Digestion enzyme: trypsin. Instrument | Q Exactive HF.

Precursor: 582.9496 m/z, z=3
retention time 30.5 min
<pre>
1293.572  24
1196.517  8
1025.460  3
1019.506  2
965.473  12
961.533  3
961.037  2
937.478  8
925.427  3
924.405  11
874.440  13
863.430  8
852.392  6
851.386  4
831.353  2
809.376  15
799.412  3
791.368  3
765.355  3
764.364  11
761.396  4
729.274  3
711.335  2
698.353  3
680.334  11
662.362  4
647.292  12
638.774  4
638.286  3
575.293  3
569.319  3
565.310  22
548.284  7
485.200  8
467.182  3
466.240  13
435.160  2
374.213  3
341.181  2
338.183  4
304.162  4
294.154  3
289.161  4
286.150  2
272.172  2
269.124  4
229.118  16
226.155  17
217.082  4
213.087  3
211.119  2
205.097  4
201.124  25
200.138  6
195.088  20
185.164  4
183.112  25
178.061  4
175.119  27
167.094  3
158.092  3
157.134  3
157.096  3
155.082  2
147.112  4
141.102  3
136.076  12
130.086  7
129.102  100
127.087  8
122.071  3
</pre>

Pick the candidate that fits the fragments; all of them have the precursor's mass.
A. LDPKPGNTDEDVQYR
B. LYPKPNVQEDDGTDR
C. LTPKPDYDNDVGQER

(A)
Ion matches (b and y): 13 for A, 2 for B and 2 for C.

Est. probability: 99%
What each peak is:
- y1, 175.119
- y2, 338.183
- y3, 466.240
- y4, 565.310
- y5, 680.334
- y6, 809.376
- y7, 924.405
- y8, 1025.460
- y10, 1196.517
- y11, 1293.572
- y11++, 647.292
- y12++, 711.335
- b2, 229.118
- y1-NH3, 158.092
- y4-NH3, 548.284
- y6-H2O, 791.368
- y11-H2O++, 638.286
- y11-NH3++, 638.774
- a2, 201.124
- internal PGN, 269.124
- internal DPK, 341.181
- internal PGNTD, 485.200
- immonium Y, 136.076